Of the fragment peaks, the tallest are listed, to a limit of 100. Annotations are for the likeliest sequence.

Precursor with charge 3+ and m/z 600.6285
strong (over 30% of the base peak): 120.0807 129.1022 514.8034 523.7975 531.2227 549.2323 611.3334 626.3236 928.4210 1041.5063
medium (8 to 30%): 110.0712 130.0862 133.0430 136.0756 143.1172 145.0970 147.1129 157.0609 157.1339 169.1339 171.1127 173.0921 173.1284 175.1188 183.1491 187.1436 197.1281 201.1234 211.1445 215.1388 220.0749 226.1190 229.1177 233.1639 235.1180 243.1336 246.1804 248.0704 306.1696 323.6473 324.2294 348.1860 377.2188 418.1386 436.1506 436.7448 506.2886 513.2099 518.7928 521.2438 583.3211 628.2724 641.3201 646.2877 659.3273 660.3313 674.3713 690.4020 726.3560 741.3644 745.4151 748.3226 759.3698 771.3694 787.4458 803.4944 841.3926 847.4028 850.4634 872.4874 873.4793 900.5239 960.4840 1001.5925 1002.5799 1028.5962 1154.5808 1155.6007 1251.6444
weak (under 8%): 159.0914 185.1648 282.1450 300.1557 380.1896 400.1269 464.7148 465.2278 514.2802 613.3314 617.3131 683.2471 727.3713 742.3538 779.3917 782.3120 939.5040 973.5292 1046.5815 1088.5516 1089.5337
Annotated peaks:
147.1129: y1 +K
246.1804: y2 +V
377.2188: y3 +M
514.2802: y4 +H
611.3334: y5 +P
306.1696: y5(2+)
726.3560: y6 +D
841.3926: y7 +D
928.4210: y8 +S
464.7148: y8(2+)
1041.5063: y9 +L
1154.5808: y10 +L
1251.6444: y11 +P
626.3236: y11(2+)
248.0704: b2 +C(cam)S
436.1506: b4 +ST
549.2323: b5 +I
646.2877: b6 +P
759.3698: b7 +L
129.1022: y1-H2O
130.0862: y1-NH3
617.3131: y11-H2O(2+)
418.1386: b4-H2O
531.2227: b5-H2O
628.2724: b6-H2O
741.3644: b7-H2O
133.0430: a1
220.0749: a2
324.2294: int(IPL)
465.2278: int(PHMV)
110.0712: imm H
Suggested sequence: C(cam)SSTIPLLSDDPHMVK (confident, 99%)
Mods: carbamidomethylation on C1
Monoisotopic mass: 1798.8594 Da
Error: +2.4 ppm
Matched intensity: 41%
Order not shown by the fragments: C1-S2, S3-T4

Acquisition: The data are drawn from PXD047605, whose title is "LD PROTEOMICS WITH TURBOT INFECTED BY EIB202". The sample material stems from Scophthalmus maximus. Experimental condition: material: liver lipid droplets; time: 48 hours post-injection; treatment: PBS injection (control). Proteolysis: trypsin. Instrument and fragmentation method: Q Exactive HF, HCD.